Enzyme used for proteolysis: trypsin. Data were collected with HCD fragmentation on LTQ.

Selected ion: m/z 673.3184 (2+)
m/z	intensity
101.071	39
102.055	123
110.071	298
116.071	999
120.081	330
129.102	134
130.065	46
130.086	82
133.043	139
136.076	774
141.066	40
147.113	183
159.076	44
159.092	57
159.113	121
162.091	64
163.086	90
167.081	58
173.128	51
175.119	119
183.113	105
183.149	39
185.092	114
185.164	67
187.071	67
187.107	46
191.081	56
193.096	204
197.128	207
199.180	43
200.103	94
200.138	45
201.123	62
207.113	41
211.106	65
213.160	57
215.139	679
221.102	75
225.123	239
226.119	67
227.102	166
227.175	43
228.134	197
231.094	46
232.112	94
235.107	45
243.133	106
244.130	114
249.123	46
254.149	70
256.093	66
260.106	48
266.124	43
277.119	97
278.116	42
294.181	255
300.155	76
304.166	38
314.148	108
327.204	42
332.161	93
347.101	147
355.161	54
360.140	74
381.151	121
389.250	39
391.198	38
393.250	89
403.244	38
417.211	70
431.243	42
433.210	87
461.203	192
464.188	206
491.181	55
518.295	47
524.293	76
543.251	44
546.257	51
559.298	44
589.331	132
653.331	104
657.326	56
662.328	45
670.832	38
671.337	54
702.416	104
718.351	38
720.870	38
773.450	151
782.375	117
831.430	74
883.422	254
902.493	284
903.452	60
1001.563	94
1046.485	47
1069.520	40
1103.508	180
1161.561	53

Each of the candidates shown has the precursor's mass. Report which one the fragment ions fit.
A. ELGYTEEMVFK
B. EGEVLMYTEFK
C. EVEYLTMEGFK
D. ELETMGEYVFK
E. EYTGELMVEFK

Choice A (ELGYTEEMVFK). Tally of matched b and y ions: 11 for A, 3 for B, 2 for C, 5 for D and 3 for E.

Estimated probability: 0.99
Explained peaks: 102.055 = a1+ | 120.081 = immonium F | 129.102 = y1-H2O+ | 130.086 = y1-NH3+ | 136.076 = immonium Y | 147.113 = y1+ | 215.139 = a2+ | 225.123 = b2-H2O+ | 243.133 = b2+ | 294.181 = y2+ | 300.155 = b3+ | 360.140 = int. TEE | 393.250 = y3+ | 433.210 = y7-H2O++ | 491.181 = int. TEEM | 524.293 = y4+ | 543.251 = y9-H2O++ | 546.257 = b5-H2O+ | 653.331 = y5+ | 782.375 = y6+ | 883.422 = y7+ | 1046.485 = y8+ | 1103.508 = y9+